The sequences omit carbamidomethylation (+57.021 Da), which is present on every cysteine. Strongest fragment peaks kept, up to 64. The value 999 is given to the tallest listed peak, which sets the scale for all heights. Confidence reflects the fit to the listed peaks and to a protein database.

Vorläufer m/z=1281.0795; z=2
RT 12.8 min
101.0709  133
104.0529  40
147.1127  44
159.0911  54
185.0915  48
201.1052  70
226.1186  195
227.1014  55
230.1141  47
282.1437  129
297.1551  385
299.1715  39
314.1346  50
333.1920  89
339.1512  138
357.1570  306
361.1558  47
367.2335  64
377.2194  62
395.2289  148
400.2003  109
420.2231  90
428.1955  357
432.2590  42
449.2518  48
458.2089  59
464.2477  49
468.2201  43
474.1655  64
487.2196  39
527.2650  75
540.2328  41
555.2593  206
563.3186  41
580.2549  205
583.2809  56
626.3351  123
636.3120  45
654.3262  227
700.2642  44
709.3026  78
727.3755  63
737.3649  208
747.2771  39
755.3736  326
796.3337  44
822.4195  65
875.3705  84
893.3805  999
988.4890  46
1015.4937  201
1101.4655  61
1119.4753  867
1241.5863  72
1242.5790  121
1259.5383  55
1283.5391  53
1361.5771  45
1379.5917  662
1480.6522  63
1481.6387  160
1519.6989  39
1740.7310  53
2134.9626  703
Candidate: MPQAPPSLCVTPYPEPSECSWK
Probability correct: 99%
PTMs: only the fixed ones
Monoisotopic mass: 2560.1437 Da
Bond coverage: 13 of 21
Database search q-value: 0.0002
Residues whose order the peaks leave open: M1-Q3, P5-L8, C9-V10, P12-Y13, P14-E15
Fragment assignments:
101.0709	immonium Q
104.0529	immonium M
147.1127	y(1)
159.0911	immonium W
185.0915	internal PS
201.1052	a(2)
226.1186	internal PQ
227.1014	internal PE
282.1437	internal PPS
297.1551	internal PQA
314.1346	internal EPS
333.1920	y(2)
339.1512	b(3)-H2O
357.1570	b(3)
361.1558	internal SLC
395.2289	internal PPSL
400.2003	a(4)
420.2231	y(3)
428.1955	b(4)
458.2089	internal PSLC
474.1655	internal PSEC
487.2196	internal PYPE
540.2328	internal PEPSE
555.2593	internal PPSLC
580.2549	y(4)
654.3262	internal PPSLCV
700.2642	internal PEPSEC
709.3026	y(5)
747.2771	internal PSECSW
796.3337	y(6)
822.4195	b(8)
875.3705	y(7)-H2O
893.3805	y(7)
1101.4655	y(9)-H2O
1119.4753	y(9)
1361.5771	y(11)-H2O
1379.5917	y(11)
1480.6522	y(12)

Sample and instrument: Experimental condition: material: cells. Proteolysis: trypsin. The peptides were measured on Orbitrap Fusion Lumos.